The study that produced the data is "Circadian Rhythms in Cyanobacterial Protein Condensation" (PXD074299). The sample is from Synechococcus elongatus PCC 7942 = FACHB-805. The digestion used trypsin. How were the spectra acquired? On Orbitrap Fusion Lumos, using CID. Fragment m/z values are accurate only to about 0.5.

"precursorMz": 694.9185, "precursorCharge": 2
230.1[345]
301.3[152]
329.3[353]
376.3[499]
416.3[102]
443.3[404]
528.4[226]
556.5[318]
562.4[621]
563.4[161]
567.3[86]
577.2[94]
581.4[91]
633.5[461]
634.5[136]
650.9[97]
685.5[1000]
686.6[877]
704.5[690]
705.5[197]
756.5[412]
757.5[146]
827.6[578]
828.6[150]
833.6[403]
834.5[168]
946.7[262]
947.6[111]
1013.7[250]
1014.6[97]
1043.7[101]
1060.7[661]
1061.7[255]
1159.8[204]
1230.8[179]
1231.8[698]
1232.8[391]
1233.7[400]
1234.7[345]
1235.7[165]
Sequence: (tmt)-VNLEAAWK(tmt)
Estimated confidence: firm, 99%
PTMs: a TMT 6/10/11-plex tag on the N-terminus and a TMT 6/10/11-plex tag on K8
Theoretical neutral mass: 1387.8229 Da
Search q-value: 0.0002
Observed mass: 1387.822 Da
Fragment matches:
230.1[345] [?]
301.3[152] [a1]
329.3[353] [b1]
376.3[499] [y1]
416.3[102] [?]
443.3[404] [b2]
528.4[226] [a3]
556.5[318] [b3]
562.4[621] [y2]
563.4[161] [y2 13C]
567.3[86] [?]
577.2[94] [?]
581.4[91] [?]
633.5[461] [y3]
634.5[136] [y3 13C]
650.9[97] [?]
685.5[1000] [b4]
686.6[877] [?]
704.5[690] [y4]
705.5[197] [y4 13C]
756.5[412] [b5]
757.5[146] [b5 13C]
827.6[578] [b6]
828.6[150] [b6 13C]
833.6[403] [y5]
834.5[168] [y5 13C]
946.7[262] [y6]
947.6[111] [y6 13C]
1013.7[250] [b7]
1014.6[97] [b7 13C]
1043.7[101] [y7-NH3]
1060.7[661] [y7]
1061.7[255] [y7 13C]
1159.8[204] [?]
1230.8[179] [?]
1231.8[698] [?]
1232.8[391] [?]
1233.7[400] [?]
1234.7[345] [?]
1235.7[165] [?]